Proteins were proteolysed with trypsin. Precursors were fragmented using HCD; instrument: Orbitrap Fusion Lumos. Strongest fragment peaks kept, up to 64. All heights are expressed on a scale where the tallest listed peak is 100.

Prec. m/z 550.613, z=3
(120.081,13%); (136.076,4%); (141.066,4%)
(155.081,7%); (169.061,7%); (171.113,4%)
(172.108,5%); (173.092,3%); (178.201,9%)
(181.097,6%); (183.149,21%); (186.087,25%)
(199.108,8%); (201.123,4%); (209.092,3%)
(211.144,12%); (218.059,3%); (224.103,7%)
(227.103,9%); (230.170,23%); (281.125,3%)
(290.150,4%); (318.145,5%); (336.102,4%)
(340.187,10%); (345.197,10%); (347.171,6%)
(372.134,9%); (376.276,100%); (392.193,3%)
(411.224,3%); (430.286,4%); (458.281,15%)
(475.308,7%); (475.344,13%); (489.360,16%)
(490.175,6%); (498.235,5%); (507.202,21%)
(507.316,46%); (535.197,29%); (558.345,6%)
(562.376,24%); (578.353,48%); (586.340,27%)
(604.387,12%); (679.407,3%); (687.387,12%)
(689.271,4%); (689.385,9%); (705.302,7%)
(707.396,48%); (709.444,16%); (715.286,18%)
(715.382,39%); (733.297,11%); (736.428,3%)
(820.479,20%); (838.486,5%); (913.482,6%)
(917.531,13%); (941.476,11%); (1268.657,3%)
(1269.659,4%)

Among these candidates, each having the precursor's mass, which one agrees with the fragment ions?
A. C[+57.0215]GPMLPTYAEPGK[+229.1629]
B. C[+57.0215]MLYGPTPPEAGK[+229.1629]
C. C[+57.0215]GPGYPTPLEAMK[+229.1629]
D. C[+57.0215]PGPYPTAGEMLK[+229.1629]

It's C: C[+57.0215]GPGYPTPLEAMK[+229.1629]. Matched fragment ions of the b and y series: 2 for A, 1 for B, 10 for C and 2 for D.

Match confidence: 99%
Peaks accounted for:
- 136.076: immonium Y
- 155.081: internal GP
- 171.113: internal PT-CO
- 181.097: internal PT-H2O
- 183.149: internal PL-CO
- 199.108: internal PT
- 211.144: internal PL
- 218.059: b2+
- 230.170: whole tag
- 318.145: internal PGY
- 340.187: internal PLE
- 345.197: y4-H2O++
- 372.134: b4+
- 376.276: y1+
- 411.224: internal PLEA
- 507.202: a5+
- 507.316: y2+
- 535.197: b5+
- 578.353: y3+
- 689.385: y4-H2O+
- 705.302: a7+
- 707.396: y4+
- 715.286: b7-H2O+
- 733.297: b7+
- 820.479: y5+
- 917.531: y6+